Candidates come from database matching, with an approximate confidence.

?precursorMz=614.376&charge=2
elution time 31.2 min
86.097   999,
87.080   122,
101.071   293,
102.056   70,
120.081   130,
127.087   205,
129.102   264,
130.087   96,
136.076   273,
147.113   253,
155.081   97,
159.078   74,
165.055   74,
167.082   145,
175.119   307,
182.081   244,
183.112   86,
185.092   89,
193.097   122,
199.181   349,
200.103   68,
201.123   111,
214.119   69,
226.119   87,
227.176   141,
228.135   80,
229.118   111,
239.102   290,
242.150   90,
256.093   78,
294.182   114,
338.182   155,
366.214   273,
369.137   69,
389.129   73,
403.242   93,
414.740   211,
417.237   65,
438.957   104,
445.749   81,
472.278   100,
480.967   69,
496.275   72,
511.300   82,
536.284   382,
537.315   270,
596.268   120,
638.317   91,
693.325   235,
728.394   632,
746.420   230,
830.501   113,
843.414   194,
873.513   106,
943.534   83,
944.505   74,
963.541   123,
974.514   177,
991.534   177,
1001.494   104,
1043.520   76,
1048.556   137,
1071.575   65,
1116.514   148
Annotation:
mz,ion
86.097,imm(L/I)
101.071,imm(Q)
129.102,y(1)-H2O
130.087,y(1)-NH3
147.113,y(1)
199.181,a(2)
227.176,b(2)
873.513,y(7)
Assignment: LLQSQLQVK[+43.0058]K
Certainty: 40%

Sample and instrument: organism=Homo sapiens. Sample details: treatment: bait: biotinylated LINC00955 RNA probe. The enzyme used for digestion was trypsin. Precursors were fragmented using HCD; instrument: Q Exactive HF.